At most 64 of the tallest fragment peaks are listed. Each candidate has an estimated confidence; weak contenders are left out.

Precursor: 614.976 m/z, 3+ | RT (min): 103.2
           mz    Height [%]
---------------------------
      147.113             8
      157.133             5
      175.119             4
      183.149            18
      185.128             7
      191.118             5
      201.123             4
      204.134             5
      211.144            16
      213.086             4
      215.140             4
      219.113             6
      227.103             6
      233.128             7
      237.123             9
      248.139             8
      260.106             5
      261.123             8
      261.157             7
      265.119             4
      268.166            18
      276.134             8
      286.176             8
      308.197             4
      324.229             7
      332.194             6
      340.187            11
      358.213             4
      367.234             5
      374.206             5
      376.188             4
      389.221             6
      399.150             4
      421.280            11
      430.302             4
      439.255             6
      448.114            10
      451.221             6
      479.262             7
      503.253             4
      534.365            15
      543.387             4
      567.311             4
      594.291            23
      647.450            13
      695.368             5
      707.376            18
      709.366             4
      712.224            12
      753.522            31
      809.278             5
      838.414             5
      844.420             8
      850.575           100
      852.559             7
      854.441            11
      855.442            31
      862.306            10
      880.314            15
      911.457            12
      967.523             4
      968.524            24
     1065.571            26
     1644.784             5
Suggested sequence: (+57.02)-AFIPLYENMLSGTAMK (long shot)
Observed mass: 1841.906 Da
Annotated peaks: 147.113 y1 | 248.139 a2 | 276.134 b2 | 389.221 b3 | 594.291 y6 | 707.376 y7 | 838.414 y8

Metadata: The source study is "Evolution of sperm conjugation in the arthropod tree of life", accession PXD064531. The protease here was trypsin. MS instrument: Orbitrap Fusion Lumos.